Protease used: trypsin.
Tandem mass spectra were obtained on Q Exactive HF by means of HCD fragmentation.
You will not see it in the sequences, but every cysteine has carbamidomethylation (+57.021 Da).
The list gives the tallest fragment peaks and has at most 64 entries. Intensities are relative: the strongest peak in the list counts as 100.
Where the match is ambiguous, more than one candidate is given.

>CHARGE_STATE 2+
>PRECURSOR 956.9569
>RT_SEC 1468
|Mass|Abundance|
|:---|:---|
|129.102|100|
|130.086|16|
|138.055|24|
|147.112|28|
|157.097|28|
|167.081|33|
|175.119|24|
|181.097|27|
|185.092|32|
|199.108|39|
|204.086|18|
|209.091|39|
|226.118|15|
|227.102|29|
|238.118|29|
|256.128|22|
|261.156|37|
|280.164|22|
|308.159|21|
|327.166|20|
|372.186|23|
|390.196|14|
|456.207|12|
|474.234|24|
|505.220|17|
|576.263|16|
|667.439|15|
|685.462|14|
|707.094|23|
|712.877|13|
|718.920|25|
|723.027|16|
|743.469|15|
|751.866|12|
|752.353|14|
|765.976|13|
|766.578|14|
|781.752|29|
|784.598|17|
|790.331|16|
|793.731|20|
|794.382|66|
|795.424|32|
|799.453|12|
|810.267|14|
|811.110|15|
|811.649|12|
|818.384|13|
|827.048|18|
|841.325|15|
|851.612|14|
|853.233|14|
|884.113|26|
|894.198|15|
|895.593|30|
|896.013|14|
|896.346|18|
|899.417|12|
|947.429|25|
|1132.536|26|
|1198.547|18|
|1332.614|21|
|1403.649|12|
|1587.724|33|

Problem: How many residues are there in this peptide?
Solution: 18 amino acid residues.

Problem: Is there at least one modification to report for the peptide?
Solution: No, none.

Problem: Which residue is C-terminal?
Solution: That is lysine (K).

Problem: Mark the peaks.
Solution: y1-H2O = 129.102 | y1-NH3 = 130.086 | y1 = 147.112 | a2 = 199.108 | b2-H2O = 209.091 | b2 = 227.102 | internal-PSA-H2O = 238.118 | internal-PSA = 256.128 | y2 = 261.156 | b3-H2O = 308.159 | internal-PSAA = 327.166 | y3-H2O = 372.186 | y3 = 390.196 | internal-PSAAE = 456.207 | y4 = 505.220 | y5 = 576.263 | y15(2+) = 794.382 | y7 = 818.384 | y8 = 947.429 | y10 = 1132.536 | y12 = 1332.614 | y13 = 1403.649 | y15 = 1587.724

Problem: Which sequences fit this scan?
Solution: EPVPSAAEGKEELADENK
Certainty: 99%

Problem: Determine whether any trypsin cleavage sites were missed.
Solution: Yes, 1: after K10.

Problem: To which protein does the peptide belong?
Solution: Caveolae-associated protein 2 (Cavin2, Q63918), residues 174 to 191.

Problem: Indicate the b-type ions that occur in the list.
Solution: b2.